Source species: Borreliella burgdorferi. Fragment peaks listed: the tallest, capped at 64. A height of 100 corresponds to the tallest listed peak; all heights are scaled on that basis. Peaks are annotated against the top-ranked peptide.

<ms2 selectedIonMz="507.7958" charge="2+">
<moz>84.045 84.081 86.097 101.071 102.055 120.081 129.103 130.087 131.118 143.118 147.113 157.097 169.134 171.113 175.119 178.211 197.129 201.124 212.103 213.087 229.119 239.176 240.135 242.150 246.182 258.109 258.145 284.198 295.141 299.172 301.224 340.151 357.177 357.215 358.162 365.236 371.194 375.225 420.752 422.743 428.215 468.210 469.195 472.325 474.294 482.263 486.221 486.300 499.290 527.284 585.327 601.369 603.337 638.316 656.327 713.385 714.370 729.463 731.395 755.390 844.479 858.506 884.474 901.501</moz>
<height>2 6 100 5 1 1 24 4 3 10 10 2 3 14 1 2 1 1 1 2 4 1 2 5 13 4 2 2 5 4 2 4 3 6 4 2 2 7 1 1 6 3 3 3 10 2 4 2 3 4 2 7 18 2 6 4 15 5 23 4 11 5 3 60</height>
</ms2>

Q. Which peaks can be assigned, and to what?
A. 147.113 (y1), 246.182 (y2), 375.225 (y3), 844.479 (y8), 422.743 (y8 2+), 171.113 (b2), 242.150 (b3), 357.177 (b4), 129.103 (y1-H2O), 130.087 (y1-NH3), 357.215 (y3-H2O), 340.151 (b4-NH3), 143.118 (a2), 201.124 (internal-N[+0.9840]I-CO), 229.119 (internal-N[+0.9840]I), 284.198 (internal-IIG), 84.045 (imm(E-H2O)), 84.081 (imm(K-NH3)), 86.097 (imm(L/I)), 102.055 (imm(E))

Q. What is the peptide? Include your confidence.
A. AVAN[+0.9840]IIGEVK
Estimated confidence: 98%

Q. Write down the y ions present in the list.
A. y1, y2, y3 and y8.

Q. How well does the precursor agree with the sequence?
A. The deviation from the calculated m/z of 507.7951 is +1.3 ppm.

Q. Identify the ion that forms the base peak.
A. The peak at m/z 86.097 is imm(L/I): the immonium ion of leucine or isoleucine.

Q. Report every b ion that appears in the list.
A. b2, b3 and b4.